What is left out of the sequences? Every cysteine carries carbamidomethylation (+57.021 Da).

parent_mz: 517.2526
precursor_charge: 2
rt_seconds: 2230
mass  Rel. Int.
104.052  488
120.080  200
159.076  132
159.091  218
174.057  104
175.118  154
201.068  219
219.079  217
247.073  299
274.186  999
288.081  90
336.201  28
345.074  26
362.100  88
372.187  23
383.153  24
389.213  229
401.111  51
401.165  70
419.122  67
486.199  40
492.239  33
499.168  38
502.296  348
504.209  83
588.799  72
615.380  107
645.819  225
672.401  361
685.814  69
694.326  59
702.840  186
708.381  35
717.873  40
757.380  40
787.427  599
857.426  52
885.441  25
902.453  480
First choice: MDDGLIDVR
How sure: 99%
PTMs: none; Calculated mass: 1032.4910 Da; Error: -0.3 ppm; Matched intensity: 71%; Bond coverage: 8 of 8; Source protein: Phosphoesterase PA-phosphatase related protein (MSMEI_0618, I7G3N2); Protein positions: 403-411; Neutral mass: 1032.491 Da; Residues the ladder does not order: none
Assignments:
y1 175.118
y2 274.186
y3 389.213
y4 502.296
y5 615.380
y6 672.401
y7 787.427
y8 902.453
b2 247.073
b3 362.100
b4 419.122
y3-NH3 372.187
b4-H2O 401.111
a2 219.079
internal DDG 288.081
internal DDGL 401.165
imm(M) 104.052

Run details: The sample was sourced from Mycolicibacterium smegmatis. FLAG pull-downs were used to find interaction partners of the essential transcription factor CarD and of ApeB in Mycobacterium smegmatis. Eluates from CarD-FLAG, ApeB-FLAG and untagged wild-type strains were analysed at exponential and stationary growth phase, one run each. The sample: material: cells; genotype: ApeB-FLAG; treatment: anhydrotetracycline induction; dose: 10 ng/mL anhydrotetracycline; time: stationary phase (24 h); medium: Middlebrook 7H9 with 0.2% glycerol and 0.05% Tween 80; extract: anti-FLAG immunoprecipitation eluate. Digestion of the proteins employed trypsin. Spectra from Orbitrap Fusion Lumos, fragmentation method HCD.